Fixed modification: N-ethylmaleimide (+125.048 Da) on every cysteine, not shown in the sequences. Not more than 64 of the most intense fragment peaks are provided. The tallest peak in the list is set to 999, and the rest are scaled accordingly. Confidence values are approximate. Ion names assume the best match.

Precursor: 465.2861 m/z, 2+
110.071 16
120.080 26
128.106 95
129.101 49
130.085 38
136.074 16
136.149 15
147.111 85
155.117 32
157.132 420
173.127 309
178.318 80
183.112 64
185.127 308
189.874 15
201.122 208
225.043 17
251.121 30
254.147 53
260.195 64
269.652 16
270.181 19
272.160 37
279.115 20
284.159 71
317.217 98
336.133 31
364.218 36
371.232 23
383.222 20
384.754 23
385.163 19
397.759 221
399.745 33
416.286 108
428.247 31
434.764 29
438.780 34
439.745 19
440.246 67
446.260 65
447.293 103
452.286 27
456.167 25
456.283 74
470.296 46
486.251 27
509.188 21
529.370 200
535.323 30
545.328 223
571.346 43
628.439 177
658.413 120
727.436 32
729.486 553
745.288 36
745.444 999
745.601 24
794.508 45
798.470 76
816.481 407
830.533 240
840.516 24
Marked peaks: y1-H2O 129.101 | y1-NH3 130.085 | y1 147.111 | a2 157.132 | internal SL-CO 173.127 | internal SL-H2O 183.112 | b2 185.127 | internal SL 201.122 | b3-H2O 254.147 | y2 260.195 | b3 272.160 | y3 317.217 | y7-H2O(2+) 364.218 | y4-H2O 428.247 | y4 446.260 | precursor-H2O(2+) 456.283 | y5 545.328 | y6 658.413 | y7-H2O 727.436 | y7 745.444 | y8-H2O 798.470 | y8 816.481
Proposed peptide: LASLVEGLK
Match probability: 0.99
Competing matches: n/a
Chemical formula: C42H76N10O13
Calculated monoisotopic mass: 928.5593 Da
Precursor error: -1.8 ppm
Explained intensity: 58%

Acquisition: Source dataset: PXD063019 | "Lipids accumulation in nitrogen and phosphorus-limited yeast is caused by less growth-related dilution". Species in the dataset: Yarrowia lipolytica and Rhodotorula toruloides. Conditions of this sample: strain: IFO0880; material: cells; method: label-free data-dependent acquisition, Orbitrap Fusion Lumos. Digest: trypsin. For these spectra the fragmentation method was HCD.